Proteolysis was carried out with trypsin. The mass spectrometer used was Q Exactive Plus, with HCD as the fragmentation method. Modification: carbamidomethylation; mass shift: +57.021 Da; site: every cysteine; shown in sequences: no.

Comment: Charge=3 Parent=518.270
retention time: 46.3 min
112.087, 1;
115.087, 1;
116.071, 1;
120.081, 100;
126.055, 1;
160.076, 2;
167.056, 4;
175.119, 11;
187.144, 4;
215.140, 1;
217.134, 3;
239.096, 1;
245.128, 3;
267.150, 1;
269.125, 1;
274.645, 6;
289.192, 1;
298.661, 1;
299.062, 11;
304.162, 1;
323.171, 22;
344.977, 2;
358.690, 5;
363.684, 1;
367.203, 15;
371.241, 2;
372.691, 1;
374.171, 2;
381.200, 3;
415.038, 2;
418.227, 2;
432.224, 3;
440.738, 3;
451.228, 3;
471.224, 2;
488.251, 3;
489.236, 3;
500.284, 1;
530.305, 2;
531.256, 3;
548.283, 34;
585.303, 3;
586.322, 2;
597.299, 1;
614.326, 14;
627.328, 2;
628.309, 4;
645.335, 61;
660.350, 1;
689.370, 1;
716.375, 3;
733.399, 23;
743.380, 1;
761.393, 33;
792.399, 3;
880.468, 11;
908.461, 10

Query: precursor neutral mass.
Multiplying (m/z − 1.00728) by 3 gives a neutral mass of 1551.788 Da.

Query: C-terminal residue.
R (arginine).

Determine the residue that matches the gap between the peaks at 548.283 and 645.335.
The match is proline (P): gap 97.052, residue mass 97.053.

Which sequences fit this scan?
TLRENFFPPFER
Confidence: 99%

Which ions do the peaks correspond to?
y1 175.119, y2 304.162, y3 451.228, y4 548.283, y4++ 274.645, y5 645.335, y5++ 323.171, y6 792.399, b2 215.140, b3 371.241, b4 500.284, b5 614.326, b6 761.393, b6++ 381.200, b7 908.461, y4-NH3 531.256, y5-H2O 627.328, y5-NH3 628.309, b5-NH3 597.299, b5-H2O++ 298.661, b6-H2O 743.380, b6-NH3++ 372.691, a2 187.144, a6 733.399, a7 880.468, int. FP-CO 217.134, int. FP 245.128, int. PFE 374.171, int. PPFE 471.224, imm R-NH3 112.087, imm F 120.081